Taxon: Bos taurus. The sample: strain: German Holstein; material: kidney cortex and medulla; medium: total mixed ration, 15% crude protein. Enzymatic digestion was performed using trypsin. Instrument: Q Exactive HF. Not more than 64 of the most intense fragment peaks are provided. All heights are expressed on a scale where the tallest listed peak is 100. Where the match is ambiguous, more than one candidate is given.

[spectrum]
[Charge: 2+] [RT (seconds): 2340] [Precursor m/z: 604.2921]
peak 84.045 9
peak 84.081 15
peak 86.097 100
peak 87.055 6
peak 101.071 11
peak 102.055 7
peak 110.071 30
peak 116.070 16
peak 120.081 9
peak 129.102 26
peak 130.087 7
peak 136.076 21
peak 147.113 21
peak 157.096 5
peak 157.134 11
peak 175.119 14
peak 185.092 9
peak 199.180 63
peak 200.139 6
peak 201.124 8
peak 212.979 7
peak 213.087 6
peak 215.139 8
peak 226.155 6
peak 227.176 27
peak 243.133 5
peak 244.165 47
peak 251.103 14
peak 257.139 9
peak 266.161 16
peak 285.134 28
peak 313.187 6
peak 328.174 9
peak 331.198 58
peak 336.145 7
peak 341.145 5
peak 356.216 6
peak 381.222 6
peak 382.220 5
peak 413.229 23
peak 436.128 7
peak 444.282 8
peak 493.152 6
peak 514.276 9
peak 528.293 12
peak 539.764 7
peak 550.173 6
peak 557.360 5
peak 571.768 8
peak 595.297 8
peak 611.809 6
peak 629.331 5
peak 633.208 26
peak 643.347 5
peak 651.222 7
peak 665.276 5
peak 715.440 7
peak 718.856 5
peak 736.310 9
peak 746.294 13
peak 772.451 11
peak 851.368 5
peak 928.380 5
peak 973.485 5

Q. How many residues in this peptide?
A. 11 amino acid residues.

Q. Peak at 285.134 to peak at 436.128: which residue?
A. Between the peaks lies a gap of 150.994, matching cysteine (C) with trioxidation, for which the residue mass is 150.994.

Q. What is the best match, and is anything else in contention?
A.
  HFC[+47.9847]GGTLISPK | fairly confident

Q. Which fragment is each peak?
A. imm. K-NH3 = 84.081, imm. L/I = 86.097, imm. H = 110.071, imm. F = 120.081, y1-H2O = 129.102, y1-NH3 = 130.087, y1 = 147.113, SP-CO internal = 157.096, SP internal = 185.092, LI-CO internal = 199.180, IS internal = 201.124, TL internal = 215.139, y2-H2O = 226.155, LI internal = 227.176, y2 = 244.165, a2 = 257.139, b2 = 285.134, y3-H2O = 313.187, y3 = 331.198, b3 = 436.128, y4 = 444.282, b4 = 493.152, b5 = 550.173, y5 = 557.360, precursor-H2O²⁺ = 595.297, b6-H2O = 633.208, b6 = 651.222, y7 = 715.440, b7-H2O = 746.294, y8 = 772.451

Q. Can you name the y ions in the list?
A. y1, y2, y3, y4, y5, y7 and y8.

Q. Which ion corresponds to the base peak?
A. m/z 86.097 represents imm. L/I, namely the immonium ion of leucine or isoleucine.

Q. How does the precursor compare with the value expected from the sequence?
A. Calculation gives m/z 604.2924, hence an error of -0.5 ppm.

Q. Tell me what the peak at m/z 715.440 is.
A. m/z 715.440 is identified as y7, representing the last 7 residues (GTLISPK), charge 1+.